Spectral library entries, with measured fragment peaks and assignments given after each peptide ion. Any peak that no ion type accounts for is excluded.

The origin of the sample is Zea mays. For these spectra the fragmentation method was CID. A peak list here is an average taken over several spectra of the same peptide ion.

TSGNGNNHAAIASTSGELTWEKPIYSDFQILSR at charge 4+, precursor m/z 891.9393
- 215.135 , 56 (internal-LT)
- 243.131 , 37 (internal-EL)
- 245.119 , 34 (y2-NH3+)
- 254.147 , 35 (internal-IAS-H2O)
- 260.135 , 58 (internal-TW-CO)
- 262.146 , 44 (y2+)
- 263.097 , 36 (internal-DF)
- 272.157 , 85 (internal-IAS)
- 274.100 , 59 (internal-SGE)
- 288.130 , 47 (internal-TW)
- 366.149 , 33 (internal-NNH)
- 374.203 , 38 (internal-PIY)
- 375.150 , 36 (internal-TSGE)
- 375.232 , 61 (y3+)
- 391.658 , 36 (b8++)
- 394.175 , 35 (internal-NHAA)
- 417.175 , 57 (internal-TWE)
- 427.180 , 76 (b9++)
- 462.694 , 75 (b10++)
- 463.194 , 78 (b10++ M+1)
- 488.314 , 34 (y4+)
- 545.752 , 35 (b12-H2O++)
- 554.754 , 42 (b12++)
- 589.266 , 49 (b13-H2O++)
- 616.372 , 46 (y5+)
- 645.250 , 38 (b7+)
- 763.437 , 100 (y6+)
- 782.307 , 49 (b8+)
- 785.345 , 49 (b17++)
- 825.349 , 43 (a9+)
- 853.346 , 37 (b9+)
- 878.463 , 40 (y7+)
- 907.353 , 34 (b10-NH3+)
- 924.384 , 77 (b10+)
- 941.981 , 78 (y15++)
- 965.493 , 79 (y8+)
- 1037.469 , 45 (b11+)
- 1091.549 , 51 (y18++)
- 1126.558 , 56 (y19-NH3++)
- 1128.557 , 58 (y9+)
- 1338.689 , 97 (y11+)
Posterior probability: 0.99

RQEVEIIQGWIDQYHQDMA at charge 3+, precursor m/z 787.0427
- 434.741 , 22 (b7++)
- 498.769 , 17 (b8++)
- 601.233 , 16 (y5+)
- 620.317 , 42 (b10++)
- 620.822 , 45 (b10++ M+1)
- 642.311 , 47 (b5+)
- 676.861 , 30 (b11++)
- 746.311 , 13 (y12++)
- 755.394 , 91 (b6+)
- 764.292 , 26 (y6+)
- 868.479 , 100 (b7+)
- 996.533 , 29 (b8+)
- 1007.377 , 69 (y8+)
- 1053.554 , 67 (b9+)
- 1120.456 , 29 (y9+)
- 1363.554 , 10 (y11+)
Posterior probability: 0.99